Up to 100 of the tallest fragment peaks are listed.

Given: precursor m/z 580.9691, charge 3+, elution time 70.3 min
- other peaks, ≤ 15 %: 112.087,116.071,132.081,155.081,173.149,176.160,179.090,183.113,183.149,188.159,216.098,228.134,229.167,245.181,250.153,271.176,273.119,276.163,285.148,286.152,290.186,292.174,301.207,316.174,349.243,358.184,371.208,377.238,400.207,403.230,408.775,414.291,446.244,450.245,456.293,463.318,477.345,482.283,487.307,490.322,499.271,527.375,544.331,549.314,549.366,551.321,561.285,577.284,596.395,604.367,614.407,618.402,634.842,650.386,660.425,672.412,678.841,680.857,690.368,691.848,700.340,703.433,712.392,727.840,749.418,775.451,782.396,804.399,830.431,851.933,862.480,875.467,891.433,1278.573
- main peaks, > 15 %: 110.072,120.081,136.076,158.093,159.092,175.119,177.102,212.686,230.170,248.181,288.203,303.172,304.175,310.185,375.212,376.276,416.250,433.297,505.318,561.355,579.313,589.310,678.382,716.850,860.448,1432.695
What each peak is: y(1) +R 175.119; y(3) +ID 403.230; y(4) +W 589.310; y(6) +SQ 804.399; y(7) +S 891.433; b(1) +[+229.1629]-W 416.250; b(2) +Y 579.313; b(3) +V 678.382; b(4) +A 749.418; y(1)-NH3 158.093; y(2)-NH3 273.119; y(4)-H2O++ 286.152; y(5)-NH3 700.340; a(2) 551.321; a(3) 650.386; Imm-R-NH3 112.087; Imm-Y 136.076; Imm-W 159.092; whole tag 230.170
Best hit: [+229.1629]-WYVATSSQWIDR
P(correct): 0.98
Mods: a TMT 6/10/11-plex tag on the N-terminus; Elemental formula: C78[13C]4H118N19[15N]O22; Calculated mass: 1739.8834 Da; Bonds covered: 9 of 11; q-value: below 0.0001; Order not shown by the fragments: S7-Q8, I10-D11

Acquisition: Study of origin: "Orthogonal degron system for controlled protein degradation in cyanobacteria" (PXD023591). Organism(s): Synechococcus elongatus PCC 7942 = FACHB-805. Recorded for this sample: strain: PCC 7942; method: TMT labelling, nanoLC-MS/MS Q Exactive HF-X, HCD DDA; mixed conditions: uninduced, 2 h induced, 4 h induced degron system (3 replicates each). Protease used: trypsin.